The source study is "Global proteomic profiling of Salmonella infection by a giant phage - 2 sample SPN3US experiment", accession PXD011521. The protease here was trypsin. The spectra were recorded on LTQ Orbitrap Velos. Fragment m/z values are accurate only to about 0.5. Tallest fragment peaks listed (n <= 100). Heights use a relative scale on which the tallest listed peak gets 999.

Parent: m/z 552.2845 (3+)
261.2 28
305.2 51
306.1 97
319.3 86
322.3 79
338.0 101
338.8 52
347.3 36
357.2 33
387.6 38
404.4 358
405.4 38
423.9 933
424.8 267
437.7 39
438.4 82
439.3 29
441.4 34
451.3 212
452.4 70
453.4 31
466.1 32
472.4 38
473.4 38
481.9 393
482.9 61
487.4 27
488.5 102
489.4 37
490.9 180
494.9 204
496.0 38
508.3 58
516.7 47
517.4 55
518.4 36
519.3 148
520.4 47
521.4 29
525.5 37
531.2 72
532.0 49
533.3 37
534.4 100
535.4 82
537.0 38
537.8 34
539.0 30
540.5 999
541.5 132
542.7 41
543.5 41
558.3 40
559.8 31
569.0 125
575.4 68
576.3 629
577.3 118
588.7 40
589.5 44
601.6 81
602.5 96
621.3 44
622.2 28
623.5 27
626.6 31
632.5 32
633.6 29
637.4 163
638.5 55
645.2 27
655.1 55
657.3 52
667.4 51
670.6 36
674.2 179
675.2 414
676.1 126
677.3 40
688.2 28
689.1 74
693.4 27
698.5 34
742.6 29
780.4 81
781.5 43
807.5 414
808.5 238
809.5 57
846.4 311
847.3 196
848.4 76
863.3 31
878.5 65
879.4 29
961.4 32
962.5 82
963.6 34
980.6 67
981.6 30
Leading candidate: IFSFTALTVVGDGN[Deamidated]GR, probability 0.90
PTMs: deamidation on N14 | Molecular formula: C74H115N19O24 | Error: -2.8 ppm | Share of listed intensity explained: 40% | Bond coverage: 8 of 15 | Neutral mass: 1653.832 Da | Order not shown by the fragments: I1-F2, S3-A6, T8-V9, N14-R16
Assigned peaks: {"b10++": 540.5, "y6": 576.3, "y7": 675.2, "b9-H2O++": 481.9, "y4": 404.4, "y10++": 494.9, "b9++": 490.9, "y5": 519.3, "y7 M+1": 676.1, "b11++": 569.0, "y6 M+1": 577.3, "y9++": 438.4, "b7": 780.4, "b9": 980.6, "b6": 667.4, "y5 M+1": 520.4, "b7 M+1": 781.5, "y4 M+1": 405.4, "y3": 347.3, "b9 M+1": 981.6, "b2": 261.2}